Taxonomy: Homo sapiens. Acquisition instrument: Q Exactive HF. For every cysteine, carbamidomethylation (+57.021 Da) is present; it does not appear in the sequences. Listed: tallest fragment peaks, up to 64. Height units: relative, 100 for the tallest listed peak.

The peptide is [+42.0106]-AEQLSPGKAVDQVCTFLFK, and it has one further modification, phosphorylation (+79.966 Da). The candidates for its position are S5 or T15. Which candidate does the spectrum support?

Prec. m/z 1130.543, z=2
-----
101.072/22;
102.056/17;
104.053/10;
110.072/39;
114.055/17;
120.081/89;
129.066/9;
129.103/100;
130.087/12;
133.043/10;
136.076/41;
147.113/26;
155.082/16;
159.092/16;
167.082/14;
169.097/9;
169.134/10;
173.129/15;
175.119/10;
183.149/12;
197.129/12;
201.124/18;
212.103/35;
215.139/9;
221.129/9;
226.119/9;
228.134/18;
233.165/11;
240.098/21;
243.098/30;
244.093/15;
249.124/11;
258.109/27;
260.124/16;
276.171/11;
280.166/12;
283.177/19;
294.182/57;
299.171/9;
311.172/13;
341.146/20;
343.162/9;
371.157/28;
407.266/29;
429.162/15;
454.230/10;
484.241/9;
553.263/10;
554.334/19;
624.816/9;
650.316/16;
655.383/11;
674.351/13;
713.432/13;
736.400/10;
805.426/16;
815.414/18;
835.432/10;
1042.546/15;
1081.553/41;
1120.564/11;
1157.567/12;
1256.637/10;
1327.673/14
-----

S5 is the site: [+42.0106]-AEQLS[+79.9663]PGKAVDQVCTFLFK. The evidence from y14(2+) at 805.426, y6 at 815.414 and y8 at 1042.546 fits S5 and not T15.

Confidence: 99%
Peaks accounted for: 101.072 imm. Q, 102.056 imm. E, 114.055 b1, 120.081 imm. F, 129.103 y1-H2O, 130.087 y1-NH3, 133.043 imm. C(cam), 147.113 y1, 155.082 int. PG, 221.129 int. TF-CO, 228.134 int. QV, 240.098 int. EQ-H2O, 243.098 b2, 244.093 int. DQ, 249.124 int. TF, 258.109 int. EQ, 276.171 y2-H2O, 283.177 int. PGK, 294.182 y2, 343.162 a3, 371.157 b3, 407.266 y3, 484.241 b4, 553.263 b5-H3PO4, 554.334 y4, 624.816 b12-H3PO4(2+), 650.316 b6-H3PO4, 655.383 y5, 674.351 b13-H3PO4(2+), 805.426 y14(2+), 815.414 y6, 835.432 b8-H3PO4, 1042.546 y8, 1081.553 precursor-H3PO4(2+), 1120.564 b11-H3PO4, 1157.567 y9, 1256.637 y10, 1327.673 y11